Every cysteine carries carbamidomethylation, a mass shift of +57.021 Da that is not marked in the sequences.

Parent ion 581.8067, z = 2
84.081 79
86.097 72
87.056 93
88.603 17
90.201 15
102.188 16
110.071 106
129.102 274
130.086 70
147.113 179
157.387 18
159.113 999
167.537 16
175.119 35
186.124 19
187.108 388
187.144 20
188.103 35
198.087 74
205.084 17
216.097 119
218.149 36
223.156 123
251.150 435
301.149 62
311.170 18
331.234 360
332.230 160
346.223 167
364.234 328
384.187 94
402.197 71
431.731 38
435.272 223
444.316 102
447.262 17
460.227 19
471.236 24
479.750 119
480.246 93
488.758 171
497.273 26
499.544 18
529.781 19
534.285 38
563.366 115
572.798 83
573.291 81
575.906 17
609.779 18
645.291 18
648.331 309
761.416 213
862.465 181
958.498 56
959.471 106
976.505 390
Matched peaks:
147.11 y1 +K
332.23 y3 +GK
447.26 y4 +D
534.29 y5 +S
648.33 y6 +N
761.42 y7 +I
862.47 y8 +T
431.73 y8(2+)
976.51 y9 +N
488.76 y9(2+)
187.11 b2 +SV
301.15 b3 +N
402.20 b4 +T
129.10 y1-H2O
130.09 y1-NH3
958.50 y9-H2O
959.47 y9-NH3
479.75 y9-H2O(2+)
480.25 y9-NH3(2+)
529.78 y10-NH3(2+)
384.19 b4-H2O
497.27 b5-H2O
159.11 a2
572.80 prec-H2O(2+)
573.29 prec-NH3(2+)
186.12 internal GK
188.10 internal NT-CO
198.09 internal NT-H2O
216.10 internal NT
84.08 immonium K-NH3
86.10 immonium L/I
87.06 immonium N
Peptide candidates: {"SVNTINSDGKK": 0.99}
Formula: C47H83N15O19 | Calculated monoisotopic mass: 1161.5990 Da | Precursor mass error: -0.1 ppm | Explained intensity: 67% | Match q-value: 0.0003 | Observed mass: 1161.599 Da | Residues whose order the peaks leave open: S1-V2, G9-K10

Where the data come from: The peptides come from proteins digested with trypsin.